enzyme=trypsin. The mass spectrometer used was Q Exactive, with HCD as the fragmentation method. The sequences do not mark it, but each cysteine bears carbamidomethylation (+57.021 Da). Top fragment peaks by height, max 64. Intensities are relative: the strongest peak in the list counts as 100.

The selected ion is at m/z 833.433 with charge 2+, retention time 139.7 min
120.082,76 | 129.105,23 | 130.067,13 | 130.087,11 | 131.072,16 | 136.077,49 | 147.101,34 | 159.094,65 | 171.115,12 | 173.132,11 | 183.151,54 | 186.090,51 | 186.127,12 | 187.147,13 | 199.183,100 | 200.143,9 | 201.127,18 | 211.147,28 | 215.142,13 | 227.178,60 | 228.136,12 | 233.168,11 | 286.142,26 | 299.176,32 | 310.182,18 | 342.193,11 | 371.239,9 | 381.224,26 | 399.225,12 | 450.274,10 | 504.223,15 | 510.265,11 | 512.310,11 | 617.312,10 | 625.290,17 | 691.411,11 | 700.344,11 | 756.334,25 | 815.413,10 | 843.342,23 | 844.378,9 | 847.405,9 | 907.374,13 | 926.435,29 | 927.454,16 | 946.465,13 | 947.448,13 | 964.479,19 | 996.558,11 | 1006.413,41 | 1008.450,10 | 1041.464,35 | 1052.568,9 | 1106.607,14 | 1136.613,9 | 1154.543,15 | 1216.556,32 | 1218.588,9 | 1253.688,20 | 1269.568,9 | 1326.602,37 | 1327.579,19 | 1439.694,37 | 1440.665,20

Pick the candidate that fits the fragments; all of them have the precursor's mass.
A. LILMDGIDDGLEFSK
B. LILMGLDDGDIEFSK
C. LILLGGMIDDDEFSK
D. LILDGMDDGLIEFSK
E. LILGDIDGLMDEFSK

(E)
Count the b and y ions that match: 4 for A, 4 for B, 5 for C, 6 for D and 11 for E.

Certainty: 99%
Identified fragments: y3 381.224, y4 510.265, y5 625.290, y6 756.334, y8 926.435, y9 1041.464, y10 1154.543, y11 1269.568, y12 1326.602, y13 1439.694, b2 227.178, b5 512.310, y1-H2O 129.105, y1-NH3 130.087, a2 199.183, internal-LGD 286.142, internal-ILGD 399.225, imm F 120.082